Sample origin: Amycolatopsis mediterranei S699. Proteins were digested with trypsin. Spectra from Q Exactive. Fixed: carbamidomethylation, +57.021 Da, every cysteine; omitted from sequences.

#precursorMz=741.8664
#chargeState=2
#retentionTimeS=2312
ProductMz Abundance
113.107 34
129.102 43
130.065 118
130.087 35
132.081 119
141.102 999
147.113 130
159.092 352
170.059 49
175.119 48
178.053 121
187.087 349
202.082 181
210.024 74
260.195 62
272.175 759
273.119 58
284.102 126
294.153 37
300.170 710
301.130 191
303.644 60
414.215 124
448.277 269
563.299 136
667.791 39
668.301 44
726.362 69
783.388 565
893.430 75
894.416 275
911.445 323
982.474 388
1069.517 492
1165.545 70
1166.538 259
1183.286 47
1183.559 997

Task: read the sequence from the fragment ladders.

The precursor at m/z 741.8664 with charge 2+ has a neutral mass of 1481.718 Da.

y ions: C-terminus first, starting mass water plus a proton (19.018):
y1 147.113: +128.095 = K
y2 260.195: +113.082 = L/I
y4 448.277: +188.082 = maybe S + T; order not shown
y5 563.299: +115.022 = D
y6 726.362: +163.063 = Y
y7 783.388: +57.026 = G
y8 911.445: +128.057 = Q
y9 982.474: +71.029 = A
y10 1069.517: +87.043 = S
y11 1183.559: +114.042 = N
Going from the last y ion to the whole peptide (MH+): 299.17 = maybe L/I + W; order not shown

Here is the b series, read from the N-terminus and starting from a proton (1.007):
b2 300.170: +299.163 = maybe L/I + W; order not shown
b3 414.215: +114.045 = N

Partial sequence: {299.163}NSAQGYD{188.082}LK. I and L are not distinguished.

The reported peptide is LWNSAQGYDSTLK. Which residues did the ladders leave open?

Gap 299.163 -> LW (299.163)
Gap 188.082 -> ST (188.080)
Calculated mass 1481.715 Da; observed 1481.718 Da.

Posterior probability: 99%
Fragment matches:
- 147.113: y1
- 260.195: y2
- 448.277: y4
- 563.299: y5
- 726.362: y6
- 783.388: y7
- 911.445: y8
- 982.474: y9
- 1069.517: y10
- 1183.559: y11
- 300.170: b2
- 414.215: b3
- 129.102: y1-H2O
- 130.087: y1-NH3
- 893.430: y8-H2O
- 894.416: y8-NH3
- 1165.545: y11-H2O
- 1166.538: y11-NH3
- 272.175: a2
- 202.082: internal NS
- 273.119: internal NSA
- 301.130: internal WN
- 159.092: Imm-W